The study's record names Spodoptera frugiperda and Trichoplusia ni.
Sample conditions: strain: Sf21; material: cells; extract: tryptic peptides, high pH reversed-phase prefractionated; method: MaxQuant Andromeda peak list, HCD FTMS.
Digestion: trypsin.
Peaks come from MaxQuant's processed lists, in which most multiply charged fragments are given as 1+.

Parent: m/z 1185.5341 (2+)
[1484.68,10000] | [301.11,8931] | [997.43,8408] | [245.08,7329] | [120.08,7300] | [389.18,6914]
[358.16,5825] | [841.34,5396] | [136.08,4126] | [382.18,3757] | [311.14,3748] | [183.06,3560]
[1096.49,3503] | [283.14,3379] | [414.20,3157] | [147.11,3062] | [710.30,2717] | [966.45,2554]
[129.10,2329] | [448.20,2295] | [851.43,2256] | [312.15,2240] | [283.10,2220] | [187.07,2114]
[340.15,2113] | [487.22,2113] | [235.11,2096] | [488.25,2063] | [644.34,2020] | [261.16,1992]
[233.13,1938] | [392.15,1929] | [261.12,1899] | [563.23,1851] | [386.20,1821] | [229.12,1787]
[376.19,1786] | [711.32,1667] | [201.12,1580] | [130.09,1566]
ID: EDIFYAFPYQVGVMFDDADK
Confidence: 0.99
Elemental formula: C111H152N22O34S; Precursor mass error: -1.1 ppm; Cleavages seen: 10 of 19; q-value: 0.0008; Order taken from the database: E1-D2, F4-F7, P8-Q10, G12-V13, D17-D19
Peaks accounted for: 1484.68: y13; 997.43: y9; 245.08: b2; 120.08: imm. F; 389.18: PYQ internal; 358.16: b3; 841.34: y7; 136.08: imm. Y; 382.18: FYA internal; 311.14: FY internal; 1096.49: y10; 283.14: FY-28 internal; 147.11: y1; 710.30: y6; 129.10: y1-18; 448.20: y4; 187.07: DA internal; 340.15: b3-18; 487.22: b4-18; 235.11: YA internal; 488.25: PYQV internal; 644.34: PYQVGV internal; 261.16: IF internal; 233.13: PY-28 internal; 261.12: PY internal; 563.23: y5; 229.12: DI internal; 376.19: DIF internal; 201.12: DI-28 internal; 130.09: y1-17